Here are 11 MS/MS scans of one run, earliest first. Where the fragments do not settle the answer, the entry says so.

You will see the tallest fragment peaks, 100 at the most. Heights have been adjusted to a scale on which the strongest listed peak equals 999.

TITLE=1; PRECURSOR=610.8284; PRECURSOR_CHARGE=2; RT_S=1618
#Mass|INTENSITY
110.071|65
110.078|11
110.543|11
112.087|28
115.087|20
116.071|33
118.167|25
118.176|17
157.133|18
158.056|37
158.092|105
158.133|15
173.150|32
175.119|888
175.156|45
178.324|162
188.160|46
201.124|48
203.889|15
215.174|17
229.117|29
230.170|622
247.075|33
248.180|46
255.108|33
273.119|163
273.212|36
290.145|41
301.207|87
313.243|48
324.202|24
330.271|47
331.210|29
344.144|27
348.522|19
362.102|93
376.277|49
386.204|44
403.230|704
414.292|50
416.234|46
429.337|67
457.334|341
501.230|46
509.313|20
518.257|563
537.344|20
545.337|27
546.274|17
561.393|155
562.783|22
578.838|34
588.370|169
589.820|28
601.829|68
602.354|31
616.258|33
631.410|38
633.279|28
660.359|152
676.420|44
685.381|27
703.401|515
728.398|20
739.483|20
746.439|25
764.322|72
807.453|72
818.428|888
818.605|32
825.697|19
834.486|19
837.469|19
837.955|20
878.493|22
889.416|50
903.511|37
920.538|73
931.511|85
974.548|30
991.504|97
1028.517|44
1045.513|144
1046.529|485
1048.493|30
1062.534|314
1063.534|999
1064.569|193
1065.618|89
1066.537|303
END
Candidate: K[TMT6plex]VMDDLDR
How sure: medium, 70%
Could also be: [TMT6plex]-KVMDDLDR - very low, 15%
The fragments leave the site open.
Source protein: Alanine--tRNA ligase, cytoplasmic (AARS1, P49588)
Assignments (best match): 112.087 is imm. R-17, 158.092 is y1-17, 175.119 is y1, 201.124 is internal DL-28, 229.117 is internal DL, 230.170 is intact tag, 247.075 is internal MD, 273.119 is y2-17, 290.145 is y2, 330.271 is a1, 344.144 is internal DDL, 362.102 is internal MDD, 386.204 is y3-17, 403.230 is y3, 429.337 is a2, 457.334 is b2, 501.230 is y4-17, 518.257 is y4, 588.370 is b3, 601.829 is p-18^2, 616.258 is y5-17, 633.279 is y5, 685.381 is b4-18, 703.401 is b4, 764.322 is y6, 818.428 is b5, 903.511 is a6, 931.511 is b6, 1028.517 is b7-18, 1046.529 is b7

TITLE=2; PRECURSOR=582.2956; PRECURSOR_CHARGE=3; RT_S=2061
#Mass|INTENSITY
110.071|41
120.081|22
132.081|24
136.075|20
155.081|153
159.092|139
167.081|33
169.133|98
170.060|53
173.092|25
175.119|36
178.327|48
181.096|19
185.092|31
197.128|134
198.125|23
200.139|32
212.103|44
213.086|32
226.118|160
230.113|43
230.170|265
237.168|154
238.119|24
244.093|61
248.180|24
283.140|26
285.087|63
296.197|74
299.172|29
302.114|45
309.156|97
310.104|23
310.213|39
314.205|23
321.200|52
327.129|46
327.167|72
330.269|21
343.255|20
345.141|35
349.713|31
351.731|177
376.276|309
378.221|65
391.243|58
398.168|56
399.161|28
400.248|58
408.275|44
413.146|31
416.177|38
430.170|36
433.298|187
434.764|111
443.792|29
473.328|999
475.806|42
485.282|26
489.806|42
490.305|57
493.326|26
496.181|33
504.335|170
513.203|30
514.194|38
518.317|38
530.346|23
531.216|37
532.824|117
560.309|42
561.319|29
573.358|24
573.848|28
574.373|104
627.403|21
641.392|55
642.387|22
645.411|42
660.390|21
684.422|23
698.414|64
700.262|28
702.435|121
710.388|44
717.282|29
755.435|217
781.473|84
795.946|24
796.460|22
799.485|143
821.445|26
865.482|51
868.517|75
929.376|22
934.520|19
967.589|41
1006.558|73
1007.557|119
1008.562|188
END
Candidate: WDQTADQTPGATPK[TMT6plex]
How sure: high, 99%
Precursor error: +1.1 ppm
Backbone bonds with an ion: 10 of 13
Source protein: Splicing factor 3B subunit 1 (SF3B1, O75533)
Assignments: 159.092 is imm. W, 212.103 is internal GAT-18, 226.118 is internal PGA, 230.113 is internal GAT, 230.170 is intact tag, 237.168 is y2^2, 302.114 is b2, 309.156 is internal QTP-18, 314.205 is y4-18^2, 327.129 is internal DQT-18, 327.167 is internal QTP, 345.141 is internal DQT, 376.276 is y1, 391.243 is y6-18^2, 400.248 is y6^2, 413.146 is b3-17, 416.177 is internal DQTA, 430.170 is b3, 473.328 is y2, 513.203 is b4-18, 514.194 is b4-17, 531.216 is b4, 574.373 is y3, 627.403 is y4-18, 645.411 is y4, 684.422 is y5-18, 700.262 is b6-17, 702.435 is y5, 717.282 is b6, 781.473 is y6-18, 799.485 is y6

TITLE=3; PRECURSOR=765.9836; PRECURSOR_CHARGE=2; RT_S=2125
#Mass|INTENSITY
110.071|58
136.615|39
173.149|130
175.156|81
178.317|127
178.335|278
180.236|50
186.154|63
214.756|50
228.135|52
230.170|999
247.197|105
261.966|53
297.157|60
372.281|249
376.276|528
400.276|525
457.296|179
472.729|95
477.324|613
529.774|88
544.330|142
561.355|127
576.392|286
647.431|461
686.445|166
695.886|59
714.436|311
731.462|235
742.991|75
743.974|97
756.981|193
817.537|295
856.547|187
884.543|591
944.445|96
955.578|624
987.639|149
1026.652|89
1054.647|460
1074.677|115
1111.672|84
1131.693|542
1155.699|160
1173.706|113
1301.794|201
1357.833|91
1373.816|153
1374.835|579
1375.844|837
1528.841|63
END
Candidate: K[TMT6plex]EVQQLTVK[TMT6plex]
How sure: very low, 25%
Could also be: K[TMT6plex]EVQQLVTK[TMT6plex] - very low, 10%
The order of two neighbouring residues is in doubt.
Assignments (best match): 230.170 is intact tag, 376.276 is y1, 576.392 is y3, 686.445 is a4, 714.436 is b4, 756.981 is p-18^2, 817.537 is y5, 955.578 is b6, 1026.652 is y7-18, 1155.699 is b8, 1173.706 is y8

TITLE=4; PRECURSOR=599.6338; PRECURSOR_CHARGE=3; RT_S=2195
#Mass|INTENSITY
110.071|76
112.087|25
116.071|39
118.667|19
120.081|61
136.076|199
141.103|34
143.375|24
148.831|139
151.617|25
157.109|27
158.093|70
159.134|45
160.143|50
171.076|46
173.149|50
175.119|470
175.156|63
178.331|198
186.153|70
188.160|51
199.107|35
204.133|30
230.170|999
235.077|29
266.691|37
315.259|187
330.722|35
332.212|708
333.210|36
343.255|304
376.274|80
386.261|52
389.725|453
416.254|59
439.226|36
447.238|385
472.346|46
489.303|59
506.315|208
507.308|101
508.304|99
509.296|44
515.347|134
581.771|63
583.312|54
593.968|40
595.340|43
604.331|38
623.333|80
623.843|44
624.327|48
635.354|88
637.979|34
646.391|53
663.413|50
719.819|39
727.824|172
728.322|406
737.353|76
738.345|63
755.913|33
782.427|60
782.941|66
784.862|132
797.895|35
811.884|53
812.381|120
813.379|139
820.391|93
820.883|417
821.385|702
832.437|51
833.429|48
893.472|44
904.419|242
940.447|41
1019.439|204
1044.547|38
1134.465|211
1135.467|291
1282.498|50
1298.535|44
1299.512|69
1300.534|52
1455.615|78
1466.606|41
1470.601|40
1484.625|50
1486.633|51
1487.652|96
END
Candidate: [TMT6plex]-IYED[Dehydrated]GDDDMK[TMT6plex]R
How sure: low, 45%
Could also be: [TMT6plex]-IYEDGD[Dehydrated]DDMK[TMT6plex]R - low, 45%
The fragments leave the site open.
Source protein: Calcyclin-binding protein (CACYBP, Q9HB71)
Assignments (best match): 112.087 is imm. R-17, 136.076 is imm. Y, 157.109 is y1-18, 158.093 is y1-17, 175.119 is y1, 230.170 is intact tag, 266.691 is y2^2, 315.259 is a1, 332.212 is y3^2, 343.255 is b1, 389.725 is y4^2, 447.238 is y5^2, 489.303 is internal MK[TMT6plex], 506.315 is b2, 515.347 is y2-17, 581.771 is y8^2, 593.968 is p-17^3, 604.331 is internal DMK[TMT6plex], 635.354 is b3, 646.391 is y3-17, 663.413 is y3, 727.824 is y10^2, 811.884 is b10^2, 893.472 is y5, 904.419 is b6, 1019.439 is b7, 1134.465 is b8, 1135.467 is b8 iso1

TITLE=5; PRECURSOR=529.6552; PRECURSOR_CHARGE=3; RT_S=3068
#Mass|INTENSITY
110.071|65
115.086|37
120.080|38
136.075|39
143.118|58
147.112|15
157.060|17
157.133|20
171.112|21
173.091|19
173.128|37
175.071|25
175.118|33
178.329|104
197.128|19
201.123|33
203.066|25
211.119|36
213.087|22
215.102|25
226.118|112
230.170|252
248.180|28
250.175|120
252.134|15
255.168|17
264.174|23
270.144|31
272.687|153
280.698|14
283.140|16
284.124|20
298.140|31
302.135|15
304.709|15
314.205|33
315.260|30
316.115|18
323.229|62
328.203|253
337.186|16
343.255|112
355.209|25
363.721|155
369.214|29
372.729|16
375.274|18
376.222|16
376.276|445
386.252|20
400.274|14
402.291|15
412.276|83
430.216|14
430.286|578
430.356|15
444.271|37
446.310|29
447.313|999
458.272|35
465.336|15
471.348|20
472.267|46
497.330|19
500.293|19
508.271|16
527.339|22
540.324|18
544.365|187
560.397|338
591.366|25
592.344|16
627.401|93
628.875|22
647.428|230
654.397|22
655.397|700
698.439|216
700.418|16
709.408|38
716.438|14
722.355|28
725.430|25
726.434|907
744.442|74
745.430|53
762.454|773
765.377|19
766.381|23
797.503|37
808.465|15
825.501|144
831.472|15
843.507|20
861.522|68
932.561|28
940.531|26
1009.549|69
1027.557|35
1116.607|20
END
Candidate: [TMT6plex]-LSPQAVN[Deamidated]SIAK[TMT6plex]
How sure: high, 99%
Precursor error: -0.5 ppm
Backbone bonds with an ion: 10 of 10
Source protein: Sorcin (SRI, P30626)
Assignments: 143.118 is internal AV-28, 171.112 is internal AV, 173.128 is internal SI-28, 175.071 is internal N[Deamidated]S-28, 201.123 is internal SI, 203.066 is internal N[Deamidated]S, 215.102 is internal VN[Deamidated], 226.118 is internal PQ, 230.170 is intact tag, 284.124 is internal VN[Deamidated]S-18, 302.135 is internal VN[Deamidated]S, 315.260 is a1, 343.255 is b1, 372.729 is y5-18^2, 376.276 is y1, 402.291 is a2, 412.276 is b2-18, 430.286 is b2, 447.313 is y2, 458.272 is y7-17^2, 527.339 is b3, 560.397 is y3, 627.401 is a4, 647.428 is y4, 655.397 is b4, 698.439 is a5, 709.408 is b5-17, 726.434 is b5, 744.442 is y5-18, 745.430 is y5-17, 762.454 is y5, 797.503 is a6, 825.501 is b6, 843.507 is y6-18, 861.522 is y6, 932.561 is y7, 940.531 is b7, 1009.549 is b8-18, 1027.557 is b8

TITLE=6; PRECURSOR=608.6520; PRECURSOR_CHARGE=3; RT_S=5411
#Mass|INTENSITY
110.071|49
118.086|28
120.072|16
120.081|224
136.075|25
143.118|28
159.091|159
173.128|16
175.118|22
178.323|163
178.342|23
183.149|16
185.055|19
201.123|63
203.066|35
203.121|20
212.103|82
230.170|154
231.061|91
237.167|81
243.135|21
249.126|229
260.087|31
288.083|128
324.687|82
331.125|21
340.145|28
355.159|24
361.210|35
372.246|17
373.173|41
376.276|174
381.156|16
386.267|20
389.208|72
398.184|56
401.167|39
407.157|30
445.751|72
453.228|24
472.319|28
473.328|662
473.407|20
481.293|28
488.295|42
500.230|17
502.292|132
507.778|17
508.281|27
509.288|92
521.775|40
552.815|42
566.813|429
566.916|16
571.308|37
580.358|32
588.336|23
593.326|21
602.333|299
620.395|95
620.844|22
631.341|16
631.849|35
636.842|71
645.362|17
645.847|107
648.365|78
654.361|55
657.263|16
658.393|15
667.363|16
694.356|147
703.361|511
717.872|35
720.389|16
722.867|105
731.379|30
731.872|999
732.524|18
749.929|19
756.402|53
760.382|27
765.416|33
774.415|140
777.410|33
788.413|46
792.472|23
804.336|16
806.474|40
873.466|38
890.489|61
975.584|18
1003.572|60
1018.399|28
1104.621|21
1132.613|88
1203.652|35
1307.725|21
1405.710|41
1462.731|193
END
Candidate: [TMT6plex]-RFDEILEASDGIMV
How sure: high, 99%
Precursor error: +0.2 ppm
Backbone bonds with an ion: 12 of 13
Source protein: Pyruvate kinase PKM (PKM, P14618)
Assignments: 118.086 is y1, 120.081 is imm. F, 185.055 is internal SD-18, 203.066 is internal SD, 230.170 is intact tag, 243.135 is internal EI, 249.126 is y2, 260.087 is internal SDG, 324.687 is b3^2, 331.125 is internal ASDG, 373.173 is internal SDGI, 386.267 is b1, 389.208 is b4^2, 445.751 is b5^2, 502.292 is b6^2, 566.813 is b7^2, 593.326 is b8-18^2, 602.333 is b8^2, 631.341 is b3-17, 636.842 is b9-18^2, 645.847 is b9^2, 648.365 is b3, 694.356 is b10-18^2, 703.361 is b10^2, 722.867 is b11-18^2, 731.872 is b11^2, 760.382 is b4-17, 777.410 is b4, 788.413 is b12^2, 873.466 is b5-17, 890.489 is b5, 975.584 is a6, 1003.572 is b6, 1104.621 is a7, 1132.613 is b7, 1203.652 is b8, 1405.710 is b10, 1462.731 is b11

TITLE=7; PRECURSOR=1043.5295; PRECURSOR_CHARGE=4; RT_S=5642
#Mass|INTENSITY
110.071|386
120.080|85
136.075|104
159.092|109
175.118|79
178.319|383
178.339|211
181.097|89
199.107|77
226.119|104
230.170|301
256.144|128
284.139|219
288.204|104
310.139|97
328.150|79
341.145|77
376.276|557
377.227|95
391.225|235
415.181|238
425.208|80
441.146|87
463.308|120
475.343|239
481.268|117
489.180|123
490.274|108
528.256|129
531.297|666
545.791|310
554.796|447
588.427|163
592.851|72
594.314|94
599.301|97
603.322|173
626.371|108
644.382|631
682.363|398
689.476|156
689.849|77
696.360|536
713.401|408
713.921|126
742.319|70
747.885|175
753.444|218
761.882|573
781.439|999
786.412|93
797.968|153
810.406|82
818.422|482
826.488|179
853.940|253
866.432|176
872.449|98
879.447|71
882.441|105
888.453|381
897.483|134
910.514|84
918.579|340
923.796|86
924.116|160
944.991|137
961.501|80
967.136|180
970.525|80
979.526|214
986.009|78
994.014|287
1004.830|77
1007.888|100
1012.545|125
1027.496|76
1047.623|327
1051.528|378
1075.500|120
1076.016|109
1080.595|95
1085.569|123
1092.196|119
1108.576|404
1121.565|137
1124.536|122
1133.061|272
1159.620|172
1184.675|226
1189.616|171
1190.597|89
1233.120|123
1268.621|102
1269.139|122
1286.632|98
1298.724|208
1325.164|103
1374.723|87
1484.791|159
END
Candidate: [TMT6plex]-SVDLHPTEPWMLASLYN[Deamidated]GSVC[Carbamidomethyl]VWNHETQTLVK[TMT6plex]
How sure: high, 98%
Precursor error: -1.7 ppm
Backbone bonds with an ion: 25 of 31
Source protein: Coatomer subunit beta' (COPB2, P35606)
Assignments: 110.071 is imm. H, 136.075 is imm. Y, 159.092 is imm. W, 181.097 is internal PT-18, 199.107 is internal PT, 230.170 is intact tag, 256.144 is internal PW-28, 284.139 is internal PW, 310.139 is internal PTE-18, 328.150 is internal PTE, 376.276 is y1, 391.225 is b5^2, 415.181 is internal PWM, 475.343 is y2, 481.268 is b7-18^2, 490.274 is b7^2, 531.297 is b3, 545.791 is b8-18^2, 554.796 is b8^2, 588.427 is y3, 592.851 is y8^2, 594.314 is b9-18^2, 599.301 is internal PWMLA, 603.322 is b9^2, 626.371 is b4-18, 644.382 is b4, 689.476 is y4, 696.360 is b10^2, 742.319 is internal PTEPWM, 753.444 is a5, 761.882 is b11^2, 781.439 is b5, 818.422 is b12^2, 853.940 is b13^2, 872.449 is y12^2, 888.453 is b14-18^2, 918.579 is y6, 944.991 is b15-18^2, 994.014 is y15^2, 1047.623 is y7, 1051.528 is y16^2, 1108.576 is b8, 1121.565 is b18^2, 1124.536 is y17-17^2, 1133.061 is y17^2, 1184.675 is y8, 1189.616 is y18^2, 1233.120 is y19^2, 1268.621 is y20^2, 1298.724 is y9, 1325.164 is y21^2, 1484.791 is y10

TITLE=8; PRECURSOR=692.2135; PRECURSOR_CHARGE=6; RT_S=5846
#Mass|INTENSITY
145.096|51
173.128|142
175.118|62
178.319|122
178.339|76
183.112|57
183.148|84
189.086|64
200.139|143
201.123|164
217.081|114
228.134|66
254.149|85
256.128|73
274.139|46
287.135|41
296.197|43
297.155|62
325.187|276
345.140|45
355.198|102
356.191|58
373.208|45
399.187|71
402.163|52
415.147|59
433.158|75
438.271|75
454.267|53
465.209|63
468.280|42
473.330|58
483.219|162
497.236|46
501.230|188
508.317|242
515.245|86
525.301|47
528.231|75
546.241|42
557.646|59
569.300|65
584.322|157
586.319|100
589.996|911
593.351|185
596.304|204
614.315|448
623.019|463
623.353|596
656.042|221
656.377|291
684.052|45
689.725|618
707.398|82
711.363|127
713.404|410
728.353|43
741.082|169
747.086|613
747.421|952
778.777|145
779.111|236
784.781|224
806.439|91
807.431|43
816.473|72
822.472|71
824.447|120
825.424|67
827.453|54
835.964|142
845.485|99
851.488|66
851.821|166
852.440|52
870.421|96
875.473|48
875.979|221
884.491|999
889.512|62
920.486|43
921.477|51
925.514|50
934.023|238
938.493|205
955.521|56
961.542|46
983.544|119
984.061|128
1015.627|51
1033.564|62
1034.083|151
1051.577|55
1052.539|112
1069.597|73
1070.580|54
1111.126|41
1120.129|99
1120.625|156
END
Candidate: VGSAADIPINISETDLSLLTATVVPPSGREEPC[Carbamidomethyl]LLK[TMT6plex]R
How sure: high, 99%
Precursor error: -0.7 ppm
Backbone bonds with an ion: 18 of 36
Source protein: Filamin-A (FLNA, P21333)
Assignments: 173.128 is internal IS-28, 175.118 is y1, 183.112 is internal IS-18, 189.086 is internal SE-28, 200.139 is internal IN-28, 201.123 is internal IS, 217.081 is internal SE, 228.134 is internal IN, 256.128 is internal TAT-18, 274.139 is internal TAT, 287.135 is internal GSAA, 296.197 is internal VVP, 297.155 is b4-18, 325.187 is internal PIN, 345.140 is internal SAAD, 373.208 is internal TATV, 433.158 is internal SETD, 438.271 is internal IPIN, 483.219 is b6-18, 501.230 is b6, 508.317 is y6^2, 525.301 is internal PINIS, 557.646 is y12^3, 586.319 is a7, 589.996 is y13^3, 596.304 is b7-18, 614.315 is b7, 623.019 is y14^3, 623.353 is y14^3 iso1, 656.042 is y15^3, 656.377 is y15^3 iso1, 689.725 is y16^3, 711.363 is b8, 713.404 is y17^3, 747.086 is y18^3, 747.421 is y18^3 iso1, 784.781 is y19^3, 806.439 is b9-18, 822.472 is y20^3, 824.447 is b9, 827.453 is y12-17^2, 835.964 is y12^2, 851.488 is y21^3, 851.821 is y21^3 iso1, 875.979 is y13-17^2, 884.491 is y13^2, 920.486 is b10-18, 925.514 is y14-17^2, 934.023 is y14^2, 938.493 is b10, 1015.627 is y6, 1033.564 is b11-18, 1034.083 is y16^2, 1051.577 is b11, 1069.597 is y17^2, 1111.126 is y18-18^2, 1120.129 is y18^2, 1120.625 is y18^2 iso1

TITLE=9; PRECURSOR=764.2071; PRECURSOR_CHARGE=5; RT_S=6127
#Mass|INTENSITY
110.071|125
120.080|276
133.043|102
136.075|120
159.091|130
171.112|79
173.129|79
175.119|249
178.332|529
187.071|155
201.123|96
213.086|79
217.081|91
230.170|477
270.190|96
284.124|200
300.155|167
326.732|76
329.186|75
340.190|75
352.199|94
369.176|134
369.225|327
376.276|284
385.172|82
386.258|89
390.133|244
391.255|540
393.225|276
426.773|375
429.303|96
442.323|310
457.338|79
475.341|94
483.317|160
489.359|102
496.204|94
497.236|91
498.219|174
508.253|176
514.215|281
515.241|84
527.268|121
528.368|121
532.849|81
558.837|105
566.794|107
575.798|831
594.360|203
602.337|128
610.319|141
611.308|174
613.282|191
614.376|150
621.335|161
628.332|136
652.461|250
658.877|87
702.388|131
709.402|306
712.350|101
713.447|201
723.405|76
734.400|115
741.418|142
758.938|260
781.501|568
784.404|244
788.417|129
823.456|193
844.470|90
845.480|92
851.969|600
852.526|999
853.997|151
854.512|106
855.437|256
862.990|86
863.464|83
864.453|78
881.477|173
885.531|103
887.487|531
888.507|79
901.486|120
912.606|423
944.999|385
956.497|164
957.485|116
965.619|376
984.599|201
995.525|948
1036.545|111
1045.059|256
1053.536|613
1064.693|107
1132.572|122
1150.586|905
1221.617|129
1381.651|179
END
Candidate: QSLGELIGTLNAAK[TMT6plex]VPADTEVVC[Carbamidomethyl]APPTAYIDFAR
How sure: fairly high, 90%
Precursor error: +0.5 ppm
Backbone bonds with an ion: 15 of 33
Source protein: Triosephosphate isomerase (TPI1, P60174)
Assignments: 120.080 is imm. F, 133.043 is imm. C(cam), 136.075 is imm. Y, 175.119 is y1, 230.170 is intact tag, 284.124 is internal PAD, 300.155 is internal LGE, 329.186 is b3, 369.176 is b4-17, 385.172 is internal PADT, 393.225 is y3, 497.236 is b5-18, 498.219 is b5-17, 508.253 is y4, 514.215 is internal PADTE, 515.241 is b5, 527.268 is y9^2, 528.368 is internal AK[TMT6plex]V, 566.794 is y10-18^2, 575.798 is y10^2, 610.319 is b6-18, 611.308 is y11^2, 613.282 is internal PADTEV, 621.335 is y5, 628.332 is b6, 723.405 is b7-18, 741.418 is b7, 784.404 is y6, 853.997 is b15-18^2, 854.512 is b15-17^2, 855.437 is y7, 881.477 is b9-18, 956.497 is y8, 995.525 is b10-17, 1053.536 is y9, 1132.572 is y10-18, 1150.586 is y10, 1221.617 is y11, 1381.651 is y12

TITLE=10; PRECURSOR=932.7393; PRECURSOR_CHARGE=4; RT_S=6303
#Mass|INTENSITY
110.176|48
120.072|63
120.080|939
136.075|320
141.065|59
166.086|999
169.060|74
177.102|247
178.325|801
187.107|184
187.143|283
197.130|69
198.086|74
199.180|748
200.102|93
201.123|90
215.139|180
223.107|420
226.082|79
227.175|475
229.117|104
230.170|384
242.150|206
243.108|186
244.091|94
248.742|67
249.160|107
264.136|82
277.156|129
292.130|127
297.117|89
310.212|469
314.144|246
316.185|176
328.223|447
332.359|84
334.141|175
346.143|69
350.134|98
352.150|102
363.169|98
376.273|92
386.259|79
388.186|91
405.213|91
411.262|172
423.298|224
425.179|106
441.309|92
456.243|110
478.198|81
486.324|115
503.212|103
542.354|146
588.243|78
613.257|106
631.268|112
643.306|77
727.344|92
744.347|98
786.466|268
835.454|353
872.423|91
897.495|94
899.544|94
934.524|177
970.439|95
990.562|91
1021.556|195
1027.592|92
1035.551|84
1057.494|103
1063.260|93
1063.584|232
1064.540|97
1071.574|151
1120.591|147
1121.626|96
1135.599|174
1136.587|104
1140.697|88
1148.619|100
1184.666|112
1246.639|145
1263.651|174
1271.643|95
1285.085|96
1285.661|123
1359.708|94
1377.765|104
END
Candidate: IITITGTQDQIQNAQYLLQNSVK[TMT6plex]QYADVEGF
How sure: fairly high, 90%
Precursor error: -0.7 ppm
Backbone bonds with an ion: 9 of 30
Assignments: 120.080 is imm. F, 136.075 is imm. Y, 166.086 is y1, 199.180 is a2, 223.107 is y2, 227.175 is b2, 230.170 is intact tag, 310.212 is b3-18, 314.144 is internal QNA, 316.185 is internal TIT, 328.223 is b3, 334.141 is y3-18, 350.134 is internal YAD, 352.150 is y3, 363.169 is internal AQY, 388.186 is internal TGTQ, 405.213 is internal QYL, 423.298 is b4-18, 441.309 is b4, 542.354 is b5, 1071.574 is b10, 1263.651 is y20-18^2, 1285.661 is y9

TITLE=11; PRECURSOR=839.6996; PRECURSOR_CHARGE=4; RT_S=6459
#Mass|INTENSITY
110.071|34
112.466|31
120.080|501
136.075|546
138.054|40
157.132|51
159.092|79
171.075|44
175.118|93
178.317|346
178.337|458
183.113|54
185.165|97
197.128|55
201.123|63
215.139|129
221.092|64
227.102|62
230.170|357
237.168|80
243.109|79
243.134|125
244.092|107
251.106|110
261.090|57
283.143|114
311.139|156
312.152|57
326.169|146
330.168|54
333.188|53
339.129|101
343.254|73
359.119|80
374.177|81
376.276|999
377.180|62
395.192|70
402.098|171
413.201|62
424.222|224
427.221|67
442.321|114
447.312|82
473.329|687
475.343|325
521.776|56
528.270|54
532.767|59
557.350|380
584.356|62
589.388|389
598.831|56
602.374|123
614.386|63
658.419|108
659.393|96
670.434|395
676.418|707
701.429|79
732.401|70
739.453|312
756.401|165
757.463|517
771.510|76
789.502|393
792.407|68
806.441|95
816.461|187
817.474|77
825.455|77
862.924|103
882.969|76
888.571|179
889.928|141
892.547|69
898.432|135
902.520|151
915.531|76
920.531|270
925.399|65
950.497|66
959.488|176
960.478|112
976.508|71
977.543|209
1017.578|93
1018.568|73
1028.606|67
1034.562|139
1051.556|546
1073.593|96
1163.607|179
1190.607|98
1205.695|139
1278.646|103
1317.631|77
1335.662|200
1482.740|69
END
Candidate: [TMT6plex]-LVDISYGGEN[Deamidated]GFNQAIELSTEVLSNVK[TMT6plex]
How sure: high, 98%
Precursor error: +2.7 ppm
Backbone bonds with an ion: 19 of 26
Source protein: Eukaryotic peptide chain release factor subunit 1 (ETF1, P62495)
Assignments: 120.080 is imm. F, 136.075 is imm. Y, 183.113 is internal IS-18, 201.123 is internal IS, 215.139 is internal IE-28, 221.092 is internal YG, 230.170 is intact tag, 243.109 is internal NQ, 243.134 is internal IE, 244.092 is internal GGE, 330.168 is internal ELS, 343.254 is b1, 359.119 is internal GGEN[Deamidated], 376.276 is y1, 442.321 is b2, 475.343 is y2, 557.350 is b3, 589.388 is y3, 659.393 is y4-17, 670.434 is b4, 676.418 is y4, 739.453 is b5-18, 757.463 is b5, 789.502 is y5, 888.571 is y6, 902.520 is b6-18, 920.531 is b6, 977.543 is b7, 1034.562 is b8, 1163.607 is b9, 1205.695 is y9, 1278.646 is b10, 1335.662 is b11, 1482.740 is b12

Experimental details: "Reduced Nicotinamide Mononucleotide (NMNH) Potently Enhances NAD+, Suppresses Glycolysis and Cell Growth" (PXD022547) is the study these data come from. Sample source (organism): Homo sapiens. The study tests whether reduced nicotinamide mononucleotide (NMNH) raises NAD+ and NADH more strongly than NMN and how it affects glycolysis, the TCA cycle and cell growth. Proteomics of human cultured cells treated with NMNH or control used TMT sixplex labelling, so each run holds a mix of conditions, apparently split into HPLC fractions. Sample details: material: cultured cells. The enzyme used for digestion was trypsin. Instrument: Orbitrap Fusion Lumos (fragmentation by HCD).